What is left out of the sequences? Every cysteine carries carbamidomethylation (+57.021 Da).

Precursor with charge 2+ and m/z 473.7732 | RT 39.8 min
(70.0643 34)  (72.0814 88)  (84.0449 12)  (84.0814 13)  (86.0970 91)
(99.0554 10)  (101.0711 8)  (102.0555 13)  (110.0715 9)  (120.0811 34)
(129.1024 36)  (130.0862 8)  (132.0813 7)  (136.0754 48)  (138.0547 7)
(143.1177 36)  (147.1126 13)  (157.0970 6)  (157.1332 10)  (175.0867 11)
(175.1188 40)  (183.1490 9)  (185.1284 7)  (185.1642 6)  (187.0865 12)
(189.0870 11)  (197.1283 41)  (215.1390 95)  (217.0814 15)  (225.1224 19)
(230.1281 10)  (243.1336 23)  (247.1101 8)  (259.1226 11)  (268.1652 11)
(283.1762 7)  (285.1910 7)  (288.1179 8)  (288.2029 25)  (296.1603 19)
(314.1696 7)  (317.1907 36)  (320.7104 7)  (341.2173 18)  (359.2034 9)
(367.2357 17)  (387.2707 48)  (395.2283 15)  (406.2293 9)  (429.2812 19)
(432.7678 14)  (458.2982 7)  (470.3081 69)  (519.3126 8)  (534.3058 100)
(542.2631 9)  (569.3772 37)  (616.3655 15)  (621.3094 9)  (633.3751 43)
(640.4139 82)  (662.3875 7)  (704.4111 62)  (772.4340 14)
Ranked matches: {"ELAVM[+15.9949]VIR": "near certain"}
Modified residues: oxidation on M5 | Monoisotopic mass: 945.5317 Da | Mass error: +0.1 ppm | Share of listed intensity explained: 63% | Backbone bonds with an ion: 6 of 7 | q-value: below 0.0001 | Species: Sordaria macrospora | Precursor neutral mass: 945.532 Da
Explained peaks:
534.3058 y4
215.1390 a2
86.0970 immonium L/I
72.0814 immonium V
640.4139 y6-CH4SO
470.3081 y4-CH4SO
704.4111 y6
387.2707 y3
633.3751 y5
175.1188 y1
569.3772 y5-CH4SO
317.1907 y5^2
288.2029 y2
243.1336 b2
225.1224 b2-H2O
296.1603 b3-H2O
395.2283 b4-H2O
102.0555 a1
84.0449 immonium E-H2O
157.1332 LA-CO internal
542.2631 b5-H2O
247.1101 VM[+15.9949] internal
185.1284 LA internal
314.1696 b3
285.1910 y5-CH4SO^2

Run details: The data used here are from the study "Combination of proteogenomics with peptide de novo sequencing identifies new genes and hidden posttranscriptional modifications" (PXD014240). Sample: Sordaria macrospora. Sample conditions: strain: R19027 (wild type); genotype: wild type; genome: PRJNA391581; material: mycelium; time: 7 days; medium: BMM liquid medium; method: trypsin digestion, pH 8. The protein sample was treated with trypsin for digestion.